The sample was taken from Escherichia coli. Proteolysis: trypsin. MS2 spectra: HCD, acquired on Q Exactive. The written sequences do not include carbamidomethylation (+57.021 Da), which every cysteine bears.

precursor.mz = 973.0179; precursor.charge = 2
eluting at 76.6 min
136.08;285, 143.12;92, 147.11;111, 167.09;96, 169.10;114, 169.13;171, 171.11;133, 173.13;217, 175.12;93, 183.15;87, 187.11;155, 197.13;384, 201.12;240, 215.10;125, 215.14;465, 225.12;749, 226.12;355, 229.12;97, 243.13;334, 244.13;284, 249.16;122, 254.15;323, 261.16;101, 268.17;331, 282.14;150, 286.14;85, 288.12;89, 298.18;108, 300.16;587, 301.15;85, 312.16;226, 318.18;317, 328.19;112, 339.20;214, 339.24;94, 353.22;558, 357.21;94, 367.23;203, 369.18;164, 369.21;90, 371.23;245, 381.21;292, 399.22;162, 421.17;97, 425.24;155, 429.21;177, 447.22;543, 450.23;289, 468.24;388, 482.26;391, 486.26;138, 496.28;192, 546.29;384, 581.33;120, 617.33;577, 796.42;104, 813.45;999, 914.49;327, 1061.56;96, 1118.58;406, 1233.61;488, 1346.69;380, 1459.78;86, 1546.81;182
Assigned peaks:
143.12  int. LG-CO
147.11  y1
169.10  int. VS-H2O
169.13  int. PV-CO
171.11  int. LG
173.13  int. SI-CO
187.11  int. VS
197.13  int. PV
201.12  int. SI
215.14  a2
225.12  b2-H2O
229.12  int. ID
243.13  b2
244.13  y2-NH3
261.16  y2
268.17  int. PVA
282.14  b3-H2O
286.14  int. IDG
298.18  int. TPV
300.16  b3
301.15  y3-NH3
318.18  y3
357.21  int. LGVS
367.23  int. PVAV
369.21  int. TPVA
371.23  a4
381.21  b4-H2O
399.22  b4
421.17  int. DGFT
429.21  y4-H2O
447.22  y4
486.26  b5
496.28  int. PVAVE
546.29  y5
581.33  b6-H2O
617.33  y6
796.42  y8-NH3
813.45  y8
914.49  y9
1061.56  y10
1118.58  y11
1233.61  y12
1346.69  y13
1459.78  y14
1546.81  y15
Peptide: ELGVSIIDGFTPVAVEGNK, 0.99
Calculated mass: 1944.0204 Da
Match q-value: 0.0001
Protein: NAD-dependent dihydropyrimidine dehydrogenase subunit PreT (preT, Q8X645)
Protein's organism: Escherichia coli
Measured neutral mass: 1944.021 Da